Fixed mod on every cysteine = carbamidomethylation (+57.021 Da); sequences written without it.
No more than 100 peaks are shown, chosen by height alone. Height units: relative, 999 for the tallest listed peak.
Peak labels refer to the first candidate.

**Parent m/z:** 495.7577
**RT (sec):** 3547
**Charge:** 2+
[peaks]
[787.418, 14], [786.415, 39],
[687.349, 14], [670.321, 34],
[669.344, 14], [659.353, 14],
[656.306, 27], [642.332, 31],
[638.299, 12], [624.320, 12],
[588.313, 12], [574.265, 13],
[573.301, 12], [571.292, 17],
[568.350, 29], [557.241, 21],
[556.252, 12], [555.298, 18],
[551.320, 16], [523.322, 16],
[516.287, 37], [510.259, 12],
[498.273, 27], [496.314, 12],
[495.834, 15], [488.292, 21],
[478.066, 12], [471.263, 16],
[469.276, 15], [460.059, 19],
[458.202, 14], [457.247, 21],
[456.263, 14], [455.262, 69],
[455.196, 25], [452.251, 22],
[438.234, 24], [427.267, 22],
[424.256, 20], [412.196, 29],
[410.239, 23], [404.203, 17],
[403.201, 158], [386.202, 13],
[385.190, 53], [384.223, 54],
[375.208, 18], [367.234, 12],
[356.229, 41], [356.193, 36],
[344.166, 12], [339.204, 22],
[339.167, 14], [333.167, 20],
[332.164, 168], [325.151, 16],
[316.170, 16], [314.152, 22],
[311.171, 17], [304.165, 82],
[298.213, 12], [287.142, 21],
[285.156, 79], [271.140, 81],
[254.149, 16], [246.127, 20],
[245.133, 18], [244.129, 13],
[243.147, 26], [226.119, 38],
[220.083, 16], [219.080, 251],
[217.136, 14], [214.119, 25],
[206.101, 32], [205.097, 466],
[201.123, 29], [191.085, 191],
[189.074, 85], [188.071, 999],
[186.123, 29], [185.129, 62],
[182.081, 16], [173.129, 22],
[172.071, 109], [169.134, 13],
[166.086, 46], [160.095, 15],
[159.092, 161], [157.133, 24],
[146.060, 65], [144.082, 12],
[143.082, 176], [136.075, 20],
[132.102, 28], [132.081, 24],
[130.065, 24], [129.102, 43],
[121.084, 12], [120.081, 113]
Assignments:
y1: 205.097
y2: 304.165
y5: 588.313
y6: 659.353
b2: 219.080
b3: 332.164
b4: 403.201
b5: 516.287
b6: 573.301
b7: 687.349
b8: 786.415
y4-NH3: 458.202
y5-NH3: 571.292
b3-H2O: 314.152
b4-H2O: 385.190
b5-H2O: 498.273
b6-H2O: 555.298
b7-H2O: 669.344
b7-NH3: 670.321
a2: 191.085
a4: 375.208
a5: 488.292
internal GNV: 271.140
internal LGN: 285.156
internal LAL: 298.213
internal MLA: 316.170
internal ALGN: 356.193
internal LGNV: 384.223
immonium W: 159.092
immonium W isotope: 160.095
y1 isotope: 206.101
b2 isotope: 220.083
b3 isotope: 333.167
b4 isotope: 404.203
b8 isotope: 787.418
Candidate peptides:
* SMLALGNVW [firm]
Molecular formula: C45H71N11O12S
Calculated monoisotopic mass: 989.5004 Da
Cleavages seen: 7 of 8
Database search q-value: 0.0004
Observed mass: 989.501 Da

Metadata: The sample was taken from Homo sapiens. Recorded for this sample: strain: HEK 293T; extract: chymotrypsin digest. The enzyme used for digestion was chymotrypsin. The peptide ions were fragmented by HCD; the mass spectrometer was Q Exactive.